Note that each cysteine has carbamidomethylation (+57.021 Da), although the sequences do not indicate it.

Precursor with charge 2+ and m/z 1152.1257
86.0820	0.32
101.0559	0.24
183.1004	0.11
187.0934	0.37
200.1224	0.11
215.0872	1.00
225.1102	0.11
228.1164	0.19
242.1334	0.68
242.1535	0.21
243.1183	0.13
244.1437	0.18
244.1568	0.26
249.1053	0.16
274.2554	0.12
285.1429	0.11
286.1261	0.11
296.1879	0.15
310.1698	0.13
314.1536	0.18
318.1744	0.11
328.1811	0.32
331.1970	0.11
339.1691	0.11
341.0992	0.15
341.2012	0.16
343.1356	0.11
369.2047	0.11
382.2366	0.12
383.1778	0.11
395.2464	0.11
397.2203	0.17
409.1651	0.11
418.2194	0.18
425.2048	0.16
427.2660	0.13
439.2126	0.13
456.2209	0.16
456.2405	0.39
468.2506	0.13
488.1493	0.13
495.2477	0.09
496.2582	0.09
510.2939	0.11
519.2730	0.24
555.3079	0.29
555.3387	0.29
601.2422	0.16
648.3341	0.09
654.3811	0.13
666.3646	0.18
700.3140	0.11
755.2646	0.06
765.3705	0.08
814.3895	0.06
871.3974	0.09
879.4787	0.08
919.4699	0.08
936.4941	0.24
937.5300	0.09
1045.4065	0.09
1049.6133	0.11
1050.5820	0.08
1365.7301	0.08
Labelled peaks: b4 = 456.2405, b3 = 328.1811, b5 = 555.3079, y5 = 519.2730, y9 = 936.4941, y4 = 418.2194, b3-H2O = 310.1698, b4-NH3 = 439.2126, b6 = 654.3811, y3 = 331.1970, y6-H2O = 648.3341, y9-NH3 = 919.4699
ID: DVLQVVIGDGEEIGNVFTSSPK (0.90)
Theoretical neutral mass: 2302.1693 Da | Intensity explained: 21% | Bonds covered: 8 of 21 | Protein match: Succinate-semialdehyde dehydrogenase [NADP(+)] (gabD, P94428) | Residues: 181-202 | Measured neutral mass: 2302.237 Da

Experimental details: The sample was obtained from Bacillus subtilis. Sample conditions: extract: phosphopeptide enrichment. Proteolysis was carried out with trypsin. Recorded on TripleTOF 5600.